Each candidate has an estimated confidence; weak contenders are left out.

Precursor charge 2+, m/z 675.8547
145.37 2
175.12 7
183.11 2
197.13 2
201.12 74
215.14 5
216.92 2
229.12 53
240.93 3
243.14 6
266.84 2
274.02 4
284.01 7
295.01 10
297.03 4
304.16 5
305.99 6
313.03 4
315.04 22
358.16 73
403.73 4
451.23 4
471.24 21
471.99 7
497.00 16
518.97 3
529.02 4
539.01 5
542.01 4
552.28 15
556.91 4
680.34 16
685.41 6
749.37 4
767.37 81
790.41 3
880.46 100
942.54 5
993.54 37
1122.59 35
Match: DIEILSQTFER, probability 99%
Precursor mass error: +9.0 ppm
Bonds covered: 9 of 10
Neutral mass: 1349.695 Da
Stretches of unproven order: D1-I2
Peak identities: y1 175.12; y2 304.16; y3 451.23; y4 552.28; y5 680.34; y6 767.37; y7 880.46; y8 993.54; y9 1122.59; b2 229.12; b3 358.16; b4 471.24; y6-H2O 749.37; a2 201.12; internal IE-CO 215.14; internal IE 243.14

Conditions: The sample under study is from Homo sapiens. Digestion of the proteins employed trypsin. The fragmentation method was HCD.